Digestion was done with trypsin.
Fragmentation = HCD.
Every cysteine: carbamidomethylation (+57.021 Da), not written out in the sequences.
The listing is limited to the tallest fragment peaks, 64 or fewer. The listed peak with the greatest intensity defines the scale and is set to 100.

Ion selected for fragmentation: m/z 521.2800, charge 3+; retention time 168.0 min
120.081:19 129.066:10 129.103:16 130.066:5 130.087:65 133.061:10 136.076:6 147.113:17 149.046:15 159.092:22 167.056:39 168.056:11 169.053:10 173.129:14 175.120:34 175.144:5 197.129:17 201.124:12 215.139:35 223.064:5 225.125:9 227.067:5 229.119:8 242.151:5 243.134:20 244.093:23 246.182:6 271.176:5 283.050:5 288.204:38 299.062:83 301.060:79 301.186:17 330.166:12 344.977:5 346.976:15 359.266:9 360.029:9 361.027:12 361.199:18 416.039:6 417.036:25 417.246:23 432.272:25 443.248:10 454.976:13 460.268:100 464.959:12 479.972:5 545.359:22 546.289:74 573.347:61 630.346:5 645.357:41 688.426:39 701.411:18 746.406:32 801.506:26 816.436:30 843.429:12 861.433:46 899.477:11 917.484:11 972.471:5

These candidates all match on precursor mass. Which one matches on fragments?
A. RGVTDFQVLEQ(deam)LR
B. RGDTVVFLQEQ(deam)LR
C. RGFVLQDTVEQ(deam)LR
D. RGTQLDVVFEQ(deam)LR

Best fit: C

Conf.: 90%
What each peak is:
- imm. F, 120.081
- int(TV-CO), 173.129
- y(1), 175.120
- int(TV), 201.124
- int(Q(deam)L-CO), 215.139
- int(VE), 229.119
- int(LQ), 242.151
- int(Q(deam)L), 243.134
- int(QD), 244.093
- y(2)-NH3, 271.176
- y(2), 288.204
- int(TVE), 330.166
- b(3), 361.199
- y(3), 417.246
- a(4), 432.272
- b(4), 460.268
- a(5), 545.359
- y(4), 546.289
- b(5), 573.347
- y(5), 645.357
- b(6), 701.411
- y(6), 746.406
- b(7), 816.436
- y(7)-H2O, 843.429
- y(7), 861.433
- b(8)-H2O, 899.477
- b(8), 917.484
- y(8)-NH3, 972.471